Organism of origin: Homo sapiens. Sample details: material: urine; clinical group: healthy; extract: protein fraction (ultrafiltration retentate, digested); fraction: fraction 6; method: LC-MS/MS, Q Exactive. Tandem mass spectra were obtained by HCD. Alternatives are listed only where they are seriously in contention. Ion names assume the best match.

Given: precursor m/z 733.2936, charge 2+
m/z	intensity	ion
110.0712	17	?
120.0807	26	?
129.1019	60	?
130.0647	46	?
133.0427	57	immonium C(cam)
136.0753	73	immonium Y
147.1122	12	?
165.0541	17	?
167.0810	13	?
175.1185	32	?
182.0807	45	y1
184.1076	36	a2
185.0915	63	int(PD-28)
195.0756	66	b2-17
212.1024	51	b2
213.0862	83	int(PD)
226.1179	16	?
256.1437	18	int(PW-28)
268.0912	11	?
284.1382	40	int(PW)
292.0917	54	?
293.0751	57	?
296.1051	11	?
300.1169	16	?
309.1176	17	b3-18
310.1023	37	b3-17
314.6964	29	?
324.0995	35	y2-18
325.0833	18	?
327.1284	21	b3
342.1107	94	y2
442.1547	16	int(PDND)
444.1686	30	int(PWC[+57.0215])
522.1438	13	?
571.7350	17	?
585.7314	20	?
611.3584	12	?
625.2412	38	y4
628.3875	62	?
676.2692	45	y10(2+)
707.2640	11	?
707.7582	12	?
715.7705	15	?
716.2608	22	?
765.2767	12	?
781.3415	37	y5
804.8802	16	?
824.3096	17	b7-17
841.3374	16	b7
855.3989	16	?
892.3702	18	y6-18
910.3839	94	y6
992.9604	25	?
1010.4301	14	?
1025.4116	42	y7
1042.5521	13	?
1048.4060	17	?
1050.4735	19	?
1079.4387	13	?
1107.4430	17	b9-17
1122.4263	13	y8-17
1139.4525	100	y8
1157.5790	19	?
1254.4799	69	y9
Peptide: NPDNDERPWC[+57.0215]Y 0.99
Modifications: carbamidomethylation on C10; Precursor error: -0.1 ppm; Explained intensity: 62%; Cleavages seen: 9 of 10; Protein match: Hepatocyte growth factor activator serine protease (HGFAC, Q04756); Protein positions: 340-350; Precursor neutral mass: 1464.573 Da; Order not shown by the fragments: P8-W9